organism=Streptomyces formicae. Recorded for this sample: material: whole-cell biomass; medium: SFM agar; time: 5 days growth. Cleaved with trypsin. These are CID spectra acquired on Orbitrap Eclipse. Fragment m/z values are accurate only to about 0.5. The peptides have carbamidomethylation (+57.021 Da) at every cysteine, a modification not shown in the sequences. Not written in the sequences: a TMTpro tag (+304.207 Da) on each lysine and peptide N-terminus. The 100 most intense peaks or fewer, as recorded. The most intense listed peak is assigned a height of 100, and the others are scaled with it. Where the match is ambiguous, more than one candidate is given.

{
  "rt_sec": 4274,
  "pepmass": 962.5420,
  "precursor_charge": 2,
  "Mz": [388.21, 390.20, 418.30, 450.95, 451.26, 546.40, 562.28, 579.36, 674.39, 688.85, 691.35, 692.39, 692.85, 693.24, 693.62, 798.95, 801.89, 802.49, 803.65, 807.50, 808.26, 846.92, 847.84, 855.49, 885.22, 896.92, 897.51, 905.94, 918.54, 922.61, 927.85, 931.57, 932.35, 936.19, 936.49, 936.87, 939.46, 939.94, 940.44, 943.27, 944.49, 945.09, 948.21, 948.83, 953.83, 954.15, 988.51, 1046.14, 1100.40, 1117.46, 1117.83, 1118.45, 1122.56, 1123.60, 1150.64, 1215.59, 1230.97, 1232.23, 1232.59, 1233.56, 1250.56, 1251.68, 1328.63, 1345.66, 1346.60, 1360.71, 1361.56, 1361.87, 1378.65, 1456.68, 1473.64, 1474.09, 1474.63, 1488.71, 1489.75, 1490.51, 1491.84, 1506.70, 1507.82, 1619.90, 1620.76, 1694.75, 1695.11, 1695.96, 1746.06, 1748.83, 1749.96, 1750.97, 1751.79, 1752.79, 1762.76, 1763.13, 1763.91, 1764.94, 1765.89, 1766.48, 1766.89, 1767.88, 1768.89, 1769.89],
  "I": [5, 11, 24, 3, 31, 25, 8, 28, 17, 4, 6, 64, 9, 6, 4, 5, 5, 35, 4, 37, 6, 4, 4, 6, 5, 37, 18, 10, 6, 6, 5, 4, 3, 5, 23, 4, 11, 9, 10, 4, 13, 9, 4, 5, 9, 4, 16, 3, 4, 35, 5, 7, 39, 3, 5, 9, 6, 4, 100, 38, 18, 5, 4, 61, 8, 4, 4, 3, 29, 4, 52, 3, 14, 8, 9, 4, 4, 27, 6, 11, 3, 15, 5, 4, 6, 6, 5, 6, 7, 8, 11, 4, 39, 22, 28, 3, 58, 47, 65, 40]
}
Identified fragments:
- 390.20: a1
- 418.30: b1
- 451.26: y1
- 546.40: b2
- 579.36: y2
- 674.39: b3
- 692.39: y3
- 802.49: b4
- 803.65: b4 iso1
- 807.50: y4
- 918.54: y5-18
- 936.49: y5
- 988.51: b5
- 1117.46: b6
- 1122.56: y6
- 1123.60: y6 iso1
- 1215.59: b7-17
- 1232.59: b7
- 1233.56: b7 iso1
- 1250.56: y7
- 1251.68: y7 iso1
- 1328.63: b8-17
- 1345.66: b8
- 1346.60: b8 iso1
- 1360.71: y8-18
- 1361.56: y8-17
- 1378.65: y8
- 1456.68: b9-17
- 1473.64: b9
- 1488.71: y9-18
- 1489.75: y9-17
- 1506.70: y9
- 1507.82: y9 iso1
Putative peptide: LQQQWEDIQK
P(correct): 0.99
Formula: C74[13C]14H140N18[15N]4O25; Theoretical neutral mass: 1923.0711 Da; Share of listed intensity explained: 53%; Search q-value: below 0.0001; Stretches of unproven order: none